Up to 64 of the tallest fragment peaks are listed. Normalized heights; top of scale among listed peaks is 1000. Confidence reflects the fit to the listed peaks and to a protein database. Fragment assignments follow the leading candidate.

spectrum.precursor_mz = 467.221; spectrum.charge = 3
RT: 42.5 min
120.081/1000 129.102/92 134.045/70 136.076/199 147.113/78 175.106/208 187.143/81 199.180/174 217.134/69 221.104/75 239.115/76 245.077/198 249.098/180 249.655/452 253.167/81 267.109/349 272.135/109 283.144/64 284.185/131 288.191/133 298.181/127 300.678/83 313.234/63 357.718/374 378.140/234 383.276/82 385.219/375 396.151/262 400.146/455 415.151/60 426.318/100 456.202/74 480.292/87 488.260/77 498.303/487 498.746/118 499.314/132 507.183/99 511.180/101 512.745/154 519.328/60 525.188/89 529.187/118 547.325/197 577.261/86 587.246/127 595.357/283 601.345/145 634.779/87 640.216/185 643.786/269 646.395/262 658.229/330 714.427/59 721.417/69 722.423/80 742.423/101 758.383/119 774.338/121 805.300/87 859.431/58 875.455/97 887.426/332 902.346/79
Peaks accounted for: immonium F = 120.081; y1 = 134.045; a2 = 199.180; internal-EH-CO = 239.115; y2-H2O = 245.077; internal-EH-H2O = 249.098; b4++ = 249.655; internal-EH = 267.109; internal-RD = 272.135; b5++ = 298.181; internal-EEH-H2O = 378.140; b3 = 383.276; internal-LRD = 385.219; internal-EEH = 396.151; y3 = 400.146; b4-H2O = 480.292; b4 = 498.303; y4-H2O = 511.180; y4 = 529.187; y9++ = 587.246; b5 = 595.357; y10-H2O++ = 634.779; y5-H2O = 640.216; y10++ = 643.786; y5 = 658.229; a6 = 714.427; b6 = 742.423; y6 = 805.300; y7 = 902.346
Proposed sequence: LLRDPFEEHED (0.99)
Matched intensity: 61%; Cleavages seen: 9 of 10; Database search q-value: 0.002; Source protein: Protein PsbN (psbN, A0A6B7IIC1); Observed mass: 1398.641 Da; Stretches of unproven order: H9-E10

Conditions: Recorded for this sample: organism: Undaria pinnatifida; medium: Provasoli enriched seawater; extract: acid-extracted histones, in-gel trypsin digest; method: Orbitrap Astral, data-dependent acquisition. Protease: trypsin. The data were collected using HCD fragmentation.